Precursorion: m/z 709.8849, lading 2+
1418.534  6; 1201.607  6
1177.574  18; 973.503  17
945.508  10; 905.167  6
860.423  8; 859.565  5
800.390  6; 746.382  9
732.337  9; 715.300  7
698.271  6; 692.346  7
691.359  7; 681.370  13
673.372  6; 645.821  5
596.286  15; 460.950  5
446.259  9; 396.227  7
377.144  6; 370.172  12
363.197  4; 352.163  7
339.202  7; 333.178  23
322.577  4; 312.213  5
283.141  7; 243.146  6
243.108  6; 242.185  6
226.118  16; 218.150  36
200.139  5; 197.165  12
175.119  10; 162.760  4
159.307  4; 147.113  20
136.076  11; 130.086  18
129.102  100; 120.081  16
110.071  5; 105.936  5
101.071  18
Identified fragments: 147.113 = y1 +K; 218.150 = y2 +A; 333.178 = y3 +D; 446.259 = y4 +I; 1177.574 = y11; 242.185 = b2 +KI; 746.382 = b7; 860.423 = b8 +N; 973.503 = b9 +I; 1201.607 = b11 +ID; 129.102 = y1-H2O; 130.086 = y1-NH3; 200.139 = y2-H2O; 396.227 = b4-NH3; 945.508 = a9; 243.108 = int GNA; 377.144 = int FDN; 120.081 = imm(F)
Candidates: {"KIGNAFDNIIDAK": 0.99}
PTMs: none; Monoisotopic mass: 1417.7565 Da; Precursor error: -0.9 ppm; Share of listed intensity explained: 57%; Bonds covered: 7 of 12; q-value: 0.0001

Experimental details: In terms of species, the sample is from Arabidopsis thaliana. Sample details: treatment: bait: anti-FLAG immunoprecipitation; extract: anti-FLAG immunoprecipitate. Digestion of the proteins employed trypsin. Instrument = Q Exactive; fragmentation = HCD.